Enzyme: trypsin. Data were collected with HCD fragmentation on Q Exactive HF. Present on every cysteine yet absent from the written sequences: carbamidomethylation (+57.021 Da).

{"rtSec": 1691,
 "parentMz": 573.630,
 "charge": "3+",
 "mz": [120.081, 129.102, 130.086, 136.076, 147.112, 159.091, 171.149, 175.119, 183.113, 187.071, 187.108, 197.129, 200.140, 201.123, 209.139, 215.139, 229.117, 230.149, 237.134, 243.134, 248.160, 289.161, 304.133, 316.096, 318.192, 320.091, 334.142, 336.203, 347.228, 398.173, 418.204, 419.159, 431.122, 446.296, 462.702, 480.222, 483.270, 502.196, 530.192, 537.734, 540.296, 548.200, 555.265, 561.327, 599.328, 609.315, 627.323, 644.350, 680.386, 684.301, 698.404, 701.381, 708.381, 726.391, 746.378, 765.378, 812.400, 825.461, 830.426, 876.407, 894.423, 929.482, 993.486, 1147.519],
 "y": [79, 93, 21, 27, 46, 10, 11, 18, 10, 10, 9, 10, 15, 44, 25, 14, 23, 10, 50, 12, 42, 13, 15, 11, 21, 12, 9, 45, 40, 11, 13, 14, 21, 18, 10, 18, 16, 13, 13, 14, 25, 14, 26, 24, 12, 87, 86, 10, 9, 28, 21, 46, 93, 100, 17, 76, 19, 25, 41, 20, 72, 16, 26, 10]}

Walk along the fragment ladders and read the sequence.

Converting the precursor at m/z 573.630 (3+) to neutral mass gives 1717.868 Da.

Reading the y ions from the C-terminus, with water plus a proton (19.018) as the start:
y1 147.112: +128.094 = K
y2 248.160: +101.048 = T
y3 347.228: +99.068 = V
y4 446.296: +99.068 = V
y5 561.327: +115.031 = D
y7 765.378: +204.051 = a gap (could be G + M(+15.99), in either order)
y8 894.423: +129.045 = E
y9 993.486: +99.063 = V
The last y ion falls 725.39 short of MH+, which corresponds to unidentified residues

Beginning at a proton (1.007), read the b ions from the N-terminus:
b2 237.134: +236.127 = a gap (could be H + V, in either order)
b3 336.203: +99.069 = V
b4 483.270: +147.067 = F
b5 540.296: +57.026 = G
b6 627.323: +87.027 = S
b7 726.391: +99.068 = V
b8 825.461: +99.070 = V

Together the steps give <236.127>VFGSVVE<204.051>DVVTK, with each open stretch written as its mass.

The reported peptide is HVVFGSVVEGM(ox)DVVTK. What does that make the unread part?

The gap of 236.127 is HV, calculated 236.127.
The gap of 204.051 is GM(ox), calculated 204.057.
The whole peptide comes to 1717.871 Da, against 1717.868 measured.

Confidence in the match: 99%
Ions assigned:
- 147.112: y1
- 248.160: y2
- 347.228: y3
- 446.296: y4
- 561.327: y5
- 765.378: y7
- 894.423: y8
- 993.486: y9
- 237.134: b2
- 336.203: b3
- 483.270: b4
- 540.296: b5
- 627.323: b6
- 726.391: b7
- 825.461: b8
- 129.102: y1-H2O
- 130.086: y1-NH3
- 230.149: y2-H2O
- 215.139: y4-NH3++
- 701.381: y7-CH4SO
- 830.426: y8-CH4SO
- 876.407: y8-H2O
- 318.192: b3-H2O
- 609.315: b6-H2O
- 708.381: b7-H2O
- 209.139: a2
- 599.328: a6
- 183.113: internal-VT-H2O
- 187.071: internal-EG
- 187.108: internal-SV
- 201.123: internal-VT
- 229.117: internal-VE
- 320.091: internal-GM(ox)D
- 419.159: internal-GM(ox)DV
- 120.081: F immonium